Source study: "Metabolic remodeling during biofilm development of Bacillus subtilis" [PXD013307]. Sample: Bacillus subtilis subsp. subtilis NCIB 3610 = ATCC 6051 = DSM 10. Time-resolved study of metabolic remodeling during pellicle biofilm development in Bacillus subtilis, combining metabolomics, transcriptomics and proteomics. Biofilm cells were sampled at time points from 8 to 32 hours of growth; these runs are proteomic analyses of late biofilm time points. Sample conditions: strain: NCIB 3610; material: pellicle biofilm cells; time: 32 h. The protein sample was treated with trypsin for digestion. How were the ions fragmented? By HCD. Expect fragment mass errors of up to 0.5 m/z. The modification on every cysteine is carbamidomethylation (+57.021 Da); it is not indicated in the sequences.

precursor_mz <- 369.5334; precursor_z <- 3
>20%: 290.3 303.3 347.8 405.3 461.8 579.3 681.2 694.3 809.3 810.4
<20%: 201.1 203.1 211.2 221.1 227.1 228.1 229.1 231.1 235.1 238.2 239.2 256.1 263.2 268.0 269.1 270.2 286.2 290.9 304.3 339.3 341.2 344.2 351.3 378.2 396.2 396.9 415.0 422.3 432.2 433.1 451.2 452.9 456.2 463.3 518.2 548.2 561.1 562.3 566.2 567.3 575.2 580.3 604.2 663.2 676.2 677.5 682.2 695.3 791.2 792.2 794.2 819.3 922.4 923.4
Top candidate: ALLDDFERK (0.99)
Elemental formula: C49H79N13O16; Share of listed intensity explained: 62%; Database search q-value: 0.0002; Source protein: Probable tRNA-dihydrouridine synthase 2 (dus2, O31546); Position in protein: 311-319; Taxon: Bacillus subtilis; Order not shown by the fragments: R8-K9
Interpreted peaks: 290.3: y4^2+; 303.3: y2; 347.8: y5^2+; 405.3: y6^2+; 432.2: y3; 433.1: y3 isotope; 461.8: y7^2+; 518.2: y8^2+; 562.3: y4-NH3; 579.3: y4; 580.3: y4 isotope; 694.3: y5; 695.3: y5 isotope; 809.3: y6; 810.4: y6 isotope; 922.4: y7; 923.4: y7 isotope